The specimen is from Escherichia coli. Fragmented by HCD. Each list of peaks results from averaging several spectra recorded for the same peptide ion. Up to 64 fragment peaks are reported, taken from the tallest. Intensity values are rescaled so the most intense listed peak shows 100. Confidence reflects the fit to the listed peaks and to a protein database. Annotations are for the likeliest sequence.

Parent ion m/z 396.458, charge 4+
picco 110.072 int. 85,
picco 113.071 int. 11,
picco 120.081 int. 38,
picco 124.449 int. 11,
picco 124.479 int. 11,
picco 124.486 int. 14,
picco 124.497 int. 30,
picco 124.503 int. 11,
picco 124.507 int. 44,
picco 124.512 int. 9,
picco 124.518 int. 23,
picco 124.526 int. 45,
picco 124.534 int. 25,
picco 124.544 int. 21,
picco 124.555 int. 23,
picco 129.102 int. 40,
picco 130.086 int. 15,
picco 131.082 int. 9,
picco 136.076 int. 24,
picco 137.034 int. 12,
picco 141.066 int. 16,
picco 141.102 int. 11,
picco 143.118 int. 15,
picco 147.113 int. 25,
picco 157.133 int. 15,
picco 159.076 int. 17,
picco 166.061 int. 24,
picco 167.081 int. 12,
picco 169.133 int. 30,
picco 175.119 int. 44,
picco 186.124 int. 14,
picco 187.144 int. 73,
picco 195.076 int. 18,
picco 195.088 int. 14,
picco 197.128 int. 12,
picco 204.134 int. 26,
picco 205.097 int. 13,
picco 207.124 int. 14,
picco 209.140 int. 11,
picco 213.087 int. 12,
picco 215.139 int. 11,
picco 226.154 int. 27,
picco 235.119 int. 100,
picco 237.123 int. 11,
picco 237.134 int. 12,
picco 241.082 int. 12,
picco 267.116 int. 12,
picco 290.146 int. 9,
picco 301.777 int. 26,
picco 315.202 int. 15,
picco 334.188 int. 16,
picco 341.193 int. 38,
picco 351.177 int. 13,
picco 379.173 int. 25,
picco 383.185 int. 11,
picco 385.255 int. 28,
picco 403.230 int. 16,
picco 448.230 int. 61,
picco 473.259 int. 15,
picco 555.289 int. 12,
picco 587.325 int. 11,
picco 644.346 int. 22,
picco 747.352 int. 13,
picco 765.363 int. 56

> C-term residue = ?
Lysine [K].

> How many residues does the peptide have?
It contains 15 residues.

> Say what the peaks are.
[(147.113, "y1"), (204.134, "y2"), (341.193, "y3"), (555.289, "y5"), (765.363, "y7"), (383.185, "y7^2+"), (235.119, "b2"), (334.188, "b3"), (448.230, "b4"), (129.102, "y1-H2O"), (130.086, "y1-NH3"), (186.124, "y2-H2O"), (747.352, "y7-H2O"), (207.124, "a2"), (351.177, "internal-HVN"), (110.072, "H immonium")]

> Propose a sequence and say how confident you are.
1) PHVNVGTIGH[+15.9949]VDHGK, 99%

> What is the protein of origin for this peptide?
Elongation factor Tu 2 (tufB, P0CE48), residues 11 to 25; the same sequence is also encoded elsewhere (other genes: 1).

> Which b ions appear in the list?
b2, b3 and b4.